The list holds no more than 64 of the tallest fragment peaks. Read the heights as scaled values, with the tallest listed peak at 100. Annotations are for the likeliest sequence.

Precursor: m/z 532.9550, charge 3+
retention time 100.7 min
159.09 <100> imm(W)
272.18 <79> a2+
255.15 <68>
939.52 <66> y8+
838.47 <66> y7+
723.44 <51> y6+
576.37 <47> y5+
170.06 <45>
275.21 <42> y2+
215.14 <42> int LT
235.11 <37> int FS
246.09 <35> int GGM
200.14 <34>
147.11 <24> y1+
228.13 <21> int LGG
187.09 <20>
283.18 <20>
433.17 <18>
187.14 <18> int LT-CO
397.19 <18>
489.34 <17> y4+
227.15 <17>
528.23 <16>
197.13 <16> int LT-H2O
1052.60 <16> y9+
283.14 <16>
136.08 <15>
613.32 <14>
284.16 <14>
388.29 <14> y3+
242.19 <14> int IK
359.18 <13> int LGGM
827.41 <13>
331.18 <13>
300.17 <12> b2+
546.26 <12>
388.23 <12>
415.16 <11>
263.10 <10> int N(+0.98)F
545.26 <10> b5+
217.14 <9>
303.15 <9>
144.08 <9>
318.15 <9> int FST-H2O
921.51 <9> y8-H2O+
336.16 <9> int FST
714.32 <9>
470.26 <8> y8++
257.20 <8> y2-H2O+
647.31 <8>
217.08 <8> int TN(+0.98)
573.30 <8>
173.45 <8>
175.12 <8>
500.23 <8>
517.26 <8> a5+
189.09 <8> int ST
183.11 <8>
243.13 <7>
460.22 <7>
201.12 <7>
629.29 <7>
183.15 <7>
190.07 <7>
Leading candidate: WLGGMLTN(+0.98)FSTIKK, probability 99%
PTMs: deamidation on N8
Formula: C74H117N17O20S
Calculated monoisotopic mass: 1595.8382 Da
Mass error: +3.1 ppm
Matched intensity: 62%
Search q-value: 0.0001
Observed mass: 1595.843 Da
Residues the ladder does not order: W1-L2, G3-M5

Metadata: Organism: Fusobacterium nucleatum subsp. nucleatum ATCC 23726. Sample details: strain: ATCC 23726; material: cells; genome: NZ_CP028109.1. Digested with trypsin. Recorded with HCD fragmentation (instrument: Orbitrap Fusion).